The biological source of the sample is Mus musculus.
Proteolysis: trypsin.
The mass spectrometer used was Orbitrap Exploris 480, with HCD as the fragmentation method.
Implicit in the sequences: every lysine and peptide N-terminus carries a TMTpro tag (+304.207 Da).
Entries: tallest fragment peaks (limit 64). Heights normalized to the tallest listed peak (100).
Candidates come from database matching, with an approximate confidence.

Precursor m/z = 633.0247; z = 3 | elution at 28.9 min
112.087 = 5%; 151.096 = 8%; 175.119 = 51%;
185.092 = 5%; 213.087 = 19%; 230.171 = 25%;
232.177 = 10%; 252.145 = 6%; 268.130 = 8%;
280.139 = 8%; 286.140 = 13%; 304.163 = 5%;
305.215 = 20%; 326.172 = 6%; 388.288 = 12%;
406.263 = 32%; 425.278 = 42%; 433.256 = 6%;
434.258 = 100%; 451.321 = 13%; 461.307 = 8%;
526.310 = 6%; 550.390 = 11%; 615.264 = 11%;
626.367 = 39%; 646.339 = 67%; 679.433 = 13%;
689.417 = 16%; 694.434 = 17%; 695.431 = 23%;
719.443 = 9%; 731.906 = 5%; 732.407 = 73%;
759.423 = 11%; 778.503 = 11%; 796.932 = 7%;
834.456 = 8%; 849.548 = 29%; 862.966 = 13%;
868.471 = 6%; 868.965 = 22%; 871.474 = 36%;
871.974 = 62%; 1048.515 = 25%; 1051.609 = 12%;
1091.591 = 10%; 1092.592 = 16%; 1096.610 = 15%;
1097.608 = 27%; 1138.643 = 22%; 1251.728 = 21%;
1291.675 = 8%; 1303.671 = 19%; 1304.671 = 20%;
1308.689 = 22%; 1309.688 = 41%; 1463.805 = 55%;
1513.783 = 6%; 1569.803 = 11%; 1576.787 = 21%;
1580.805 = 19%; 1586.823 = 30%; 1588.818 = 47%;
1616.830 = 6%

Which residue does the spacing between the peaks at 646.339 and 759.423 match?
Taking the difference yields 113.084, in agreement with leucine or isoleucine (L/I), residue mass 113.084.

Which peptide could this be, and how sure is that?
EPDLSSDIKER, 99%

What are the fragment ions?
imm R-NH3 112.09, y1 175.12, internal-PD-CO 185.09, internal-PD 213.09, y2 304.16, cleaved tag 305.22, internal-PDL 326.17, a1 406.26, y4++ 425.28, b1 434.26, y6++ 526.31, internal-PDLSSD 615.26, y8++ 626.37, b3 646.34, y3-NH3 719.44, y10++ 732.41, b4 759.42, y4 849.55, b7 1048.52, y6 1051.61, y7 1138.64, y8 1251.73, y10 1463.81

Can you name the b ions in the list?
b1, b3, b4 and b7.